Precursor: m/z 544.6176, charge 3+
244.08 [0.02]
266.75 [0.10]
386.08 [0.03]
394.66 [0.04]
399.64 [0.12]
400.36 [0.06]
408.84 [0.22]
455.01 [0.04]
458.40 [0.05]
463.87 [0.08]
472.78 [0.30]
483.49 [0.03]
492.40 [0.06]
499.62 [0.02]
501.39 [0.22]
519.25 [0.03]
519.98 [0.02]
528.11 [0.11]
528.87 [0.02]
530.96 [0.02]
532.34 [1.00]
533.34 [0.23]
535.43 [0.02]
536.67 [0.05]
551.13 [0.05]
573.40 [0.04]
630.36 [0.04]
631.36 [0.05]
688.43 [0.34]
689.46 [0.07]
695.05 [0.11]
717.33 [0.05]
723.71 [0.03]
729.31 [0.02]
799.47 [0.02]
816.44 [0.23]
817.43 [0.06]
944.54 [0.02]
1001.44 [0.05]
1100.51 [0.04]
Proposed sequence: DQKEESVQGVPFLR
Confidence: confident
Other possibilities: none in contention
Chemical formula: C71H114N20O24
Precursor mass error: -0.3 ppm
Explained intensity: 78%
Neutral mass: 1630.831 Da
Order not fixed by the main ion series: D1-Q2, K3-E5, V7-Q8, P11-L13
Peak identities: 244.08: b2 | 266.75: y4++ | 408.84: b7++ or y7++ | 458.40: y8++ | 463.87: b8-H2O++ or y12+++ | 472.78: b8++ | 501.39: b9++ or b4 | 532.34: y4 | 533.34: y4 M+1 | 630.36: b5 | 631.36: y5 | 688.43: y6 | 689.46: y6 M+1 | 695.05: y12++ | 717.33: b6 | 729.31: b13++ | 816.44: y7 or b7 | 944.54: b8 | 1001.44: b9 | 1100.51: b10

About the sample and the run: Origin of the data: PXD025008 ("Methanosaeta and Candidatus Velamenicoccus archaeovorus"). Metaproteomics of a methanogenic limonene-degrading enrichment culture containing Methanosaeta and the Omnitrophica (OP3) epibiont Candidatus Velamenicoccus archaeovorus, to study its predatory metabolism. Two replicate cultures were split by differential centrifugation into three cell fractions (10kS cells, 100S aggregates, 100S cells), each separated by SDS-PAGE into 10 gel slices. Proteins were cut into peptides with trypsin. Fragment spectra were generated by CID and measured on LTQ Orbitrap Velos. MS2 resolution: low (0.5 m/z tolerance).